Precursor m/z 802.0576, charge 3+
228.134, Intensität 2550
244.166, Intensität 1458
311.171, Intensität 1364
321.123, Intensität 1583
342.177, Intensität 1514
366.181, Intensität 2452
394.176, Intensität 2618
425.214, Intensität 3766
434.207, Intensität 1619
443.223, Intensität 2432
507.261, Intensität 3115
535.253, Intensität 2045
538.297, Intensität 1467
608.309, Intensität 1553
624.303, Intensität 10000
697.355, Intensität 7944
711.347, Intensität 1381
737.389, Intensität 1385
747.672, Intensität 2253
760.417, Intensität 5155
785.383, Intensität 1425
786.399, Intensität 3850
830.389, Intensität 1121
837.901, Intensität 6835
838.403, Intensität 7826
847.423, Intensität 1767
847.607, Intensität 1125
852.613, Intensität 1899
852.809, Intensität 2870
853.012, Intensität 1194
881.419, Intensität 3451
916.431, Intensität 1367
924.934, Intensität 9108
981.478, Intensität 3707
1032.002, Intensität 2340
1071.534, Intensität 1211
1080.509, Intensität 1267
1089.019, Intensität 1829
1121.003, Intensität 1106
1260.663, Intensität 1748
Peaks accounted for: [(228.134, "b2+"), (342.177, "b3+"), (425.214, "b4-H2O+"), (443.223, "b4+"), (538.297, "b5-H2O+"), (837.901, "y16++"), (838.403, "y16++ isotope"), (881.419, "y17++"), (916.431, "y18-NH3++"), (924.934, "y18++"), (981.478, "y19++"), (1032.002, "y20++"), (1071.534, "y10+"), (1080.509, "y21-NH3++"), (1089.019, "y21++"), (1121.003, "b22-NH3++")]
Sequence: [Carbamyl]-ALNTLSSPGQSSFSHGTRNNSAK, fairly high
Backbone bonds with an ion: 7 of 22 | Protein: PH-interacting protein (PHIP, Q8WWQ0) | Species: Homo sapiens | Precursor neutral mass: 2403.151 Da | Residues the ladder does not order: A1-L2, P8-F13, S14-K23

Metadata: The sample derives from Homo sapiens. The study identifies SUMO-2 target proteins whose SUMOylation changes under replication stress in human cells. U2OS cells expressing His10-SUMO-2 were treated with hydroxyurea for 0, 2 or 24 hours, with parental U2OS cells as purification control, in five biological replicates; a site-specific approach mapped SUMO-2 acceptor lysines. Sample conditions: strain: U2OS; treatment: hydroxyurea; time: 24 h; extract: His10-SUMO-2 conjugate purification (denaturing). Digestion protease: trypsin. Which fragmentation method? HCD.